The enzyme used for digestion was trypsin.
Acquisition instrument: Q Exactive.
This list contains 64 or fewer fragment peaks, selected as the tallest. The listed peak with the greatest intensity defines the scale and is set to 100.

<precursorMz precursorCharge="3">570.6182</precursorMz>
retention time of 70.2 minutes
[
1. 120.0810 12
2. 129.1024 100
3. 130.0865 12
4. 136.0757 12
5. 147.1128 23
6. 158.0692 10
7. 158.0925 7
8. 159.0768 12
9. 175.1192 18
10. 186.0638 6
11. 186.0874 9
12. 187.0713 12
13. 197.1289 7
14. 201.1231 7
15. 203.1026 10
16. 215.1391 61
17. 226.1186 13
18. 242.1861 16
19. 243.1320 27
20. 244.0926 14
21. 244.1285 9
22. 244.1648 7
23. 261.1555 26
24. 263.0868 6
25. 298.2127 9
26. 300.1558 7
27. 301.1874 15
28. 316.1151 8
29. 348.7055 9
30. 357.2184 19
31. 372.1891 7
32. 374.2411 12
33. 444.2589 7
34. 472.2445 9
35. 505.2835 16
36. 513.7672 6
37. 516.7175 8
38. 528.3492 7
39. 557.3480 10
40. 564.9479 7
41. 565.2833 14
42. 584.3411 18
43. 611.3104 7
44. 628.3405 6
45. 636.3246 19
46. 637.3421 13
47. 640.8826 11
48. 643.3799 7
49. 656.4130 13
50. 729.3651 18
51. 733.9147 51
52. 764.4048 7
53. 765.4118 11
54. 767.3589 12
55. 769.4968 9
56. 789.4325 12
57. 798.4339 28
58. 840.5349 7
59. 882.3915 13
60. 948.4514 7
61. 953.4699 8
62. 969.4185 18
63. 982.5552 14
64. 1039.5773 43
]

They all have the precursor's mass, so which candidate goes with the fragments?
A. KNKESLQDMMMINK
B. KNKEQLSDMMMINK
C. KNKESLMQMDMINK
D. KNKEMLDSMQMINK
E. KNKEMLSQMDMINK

Answer: B

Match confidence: 99%
Peak labels: y1-H2O 129.1024 | y1-NH3 130.0865 | y1 147.1128 | b2-NH3 226.1186 | y2-NH3 244.1285 | y2 261.1555 | y3-NH3 357.2184 | internal NKE 372.1891 | y3 374.2411 | b8++ 472.2445 | y4 505.2835 | precursor-NH3+++ 564.9479 | precursor-NH3+++ 13C 565.2833 | b5-NH3 611.3104 | b5 628.3405 | y5 636.3246 | y6 767.3589 | y7 882.3915 | y8 969.4185
Probably mixed in: LEGELKGPELDVKGPK (3+, m/z 570.32): b2 243.1320 | y2 244.1648 | b3 300.1558 | y3 301.1874 | y5 528.3492 | y6 643.3799 | y9 982.5552 | y10 1039.5773